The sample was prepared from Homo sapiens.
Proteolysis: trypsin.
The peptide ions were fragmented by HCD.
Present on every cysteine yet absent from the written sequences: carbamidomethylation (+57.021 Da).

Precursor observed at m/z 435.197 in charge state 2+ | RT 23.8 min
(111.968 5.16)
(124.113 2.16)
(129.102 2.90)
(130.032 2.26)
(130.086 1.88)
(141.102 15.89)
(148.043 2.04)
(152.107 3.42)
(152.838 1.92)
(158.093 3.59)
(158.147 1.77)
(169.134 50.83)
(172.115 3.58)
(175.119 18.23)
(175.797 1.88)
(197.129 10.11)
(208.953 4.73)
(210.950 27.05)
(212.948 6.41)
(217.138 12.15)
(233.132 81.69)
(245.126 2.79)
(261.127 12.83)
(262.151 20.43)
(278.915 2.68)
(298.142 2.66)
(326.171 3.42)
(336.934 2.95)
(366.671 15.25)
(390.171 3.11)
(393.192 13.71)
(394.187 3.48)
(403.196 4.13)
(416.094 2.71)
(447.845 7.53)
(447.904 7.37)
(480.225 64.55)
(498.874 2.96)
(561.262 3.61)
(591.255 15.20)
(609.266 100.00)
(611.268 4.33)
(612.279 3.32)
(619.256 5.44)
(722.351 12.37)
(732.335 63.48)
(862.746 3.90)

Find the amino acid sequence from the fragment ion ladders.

The neutral mass is 868.379 Da for the 2+ precursor at m/z 435.197.

y fragments, read from the C-terminus, starting with one water and one proton (19.018):
y1 175.119: +156.101 = R
y2 262.151: +87.032 = S
y3 393.192: +131.041 = M
y4 480.225: +87.033 = S
y5 609.266: +129.041 = E
y6 722.351: +113.085 = L/I
From the end of the y ladder to the whole peptide (MH+): 147.04 = M(+15.99)

Reading the b ions from the N-terminus, with a proton (1.007) as the start:
b2 261.127: +260.120 = a gap, perhaps L/I + M(+15.99), or P + Y
b3 390.171: +129.044 = E

Peptide match M[Oxidation]IESMSR; calc. mass 868.378 Da. Note that the steps do not separate L from I.

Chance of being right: 99%
Fragment annotation:
609.266: y5
233.132: a2
480.225: y4
262.151: y2
175.119: y1
591.255: y5-H2O
393.192: y3
261.127: b2
722.351: y6
197.129: b2-CH4SO
403.196: precursor-CH4SO^2
158.093: y1-NH3
326.171: b3-CH4SO
390.171: b3
245.126: y2-NH3